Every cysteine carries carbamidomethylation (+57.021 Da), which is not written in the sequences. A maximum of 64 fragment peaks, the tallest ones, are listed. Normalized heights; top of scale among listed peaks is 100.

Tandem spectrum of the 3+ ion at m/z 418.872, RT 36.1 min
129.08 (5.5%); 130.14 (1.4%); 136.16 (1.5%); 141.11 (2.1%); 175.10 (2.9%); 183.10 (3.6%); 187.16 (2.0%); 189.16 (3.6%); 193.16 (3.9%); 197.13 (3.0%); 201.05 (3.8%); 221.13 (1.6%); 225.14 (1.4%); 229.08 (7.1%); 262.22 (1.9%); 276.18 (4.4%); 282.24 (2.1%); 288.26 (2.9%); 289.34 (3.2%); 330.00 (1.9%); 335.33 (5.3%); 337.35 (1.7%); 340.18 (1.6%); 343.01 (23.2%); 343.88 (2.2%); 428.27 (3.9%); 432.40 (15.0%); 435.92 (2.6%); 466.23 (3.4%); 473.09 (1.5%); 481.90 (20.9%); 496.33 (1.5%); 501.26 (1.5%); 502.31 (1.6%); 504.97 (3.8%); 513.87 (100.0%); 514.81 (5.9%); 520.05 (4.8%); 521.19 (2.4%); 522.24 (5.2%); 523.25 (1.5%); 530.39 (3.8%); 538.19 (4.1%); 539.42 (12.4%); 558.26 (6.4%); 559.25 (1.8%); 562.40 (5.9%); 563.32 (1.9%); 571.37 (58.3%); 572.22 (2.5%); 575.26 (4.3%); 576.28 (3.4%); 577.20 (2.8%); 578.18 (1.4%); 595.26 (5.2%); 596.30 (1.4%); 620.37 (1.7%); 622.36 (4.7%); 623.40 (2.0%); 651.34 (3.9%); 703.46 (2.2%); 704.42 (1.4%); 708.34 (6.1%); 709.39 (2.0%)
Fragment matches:
- y1, 175.10
- b2, 229.08
- y2, 288.26
- y5++, 335.33
- y8+++, 343.01
- y7++, 432.40
- y8++, 513.87
- y4, 522.24
- y4 13C, 523.25
- y9++, 571.37
Call: LDYGHM[Oxidation]HPIR
Est. probability: 0.99
Elemental formula: C55H83N17O15S | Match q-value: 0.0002 | Protein: ABC-type dipeptide transport system, ATPase component (dppD, Q6MNM5) | Taxon: Bdellovibrio bacteriovorus | Order taken from the database: G4-H5, H7-P8

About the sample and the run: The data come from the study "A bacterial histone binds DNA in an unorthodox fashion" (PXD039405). Conditions of this sample: organism: Bdellovibrio bacteriovorus; material: cells; extract: sucrose gradient top fraction (soluble cytosolic proteins); method: LTQ Orbitrap Velos, CID, 120 min stepped gradient. Enzyme used for proteolysis: trypsin. MS/MS fragmentation: CID. The fragment scans are low resolution (about ±0.5 m/z).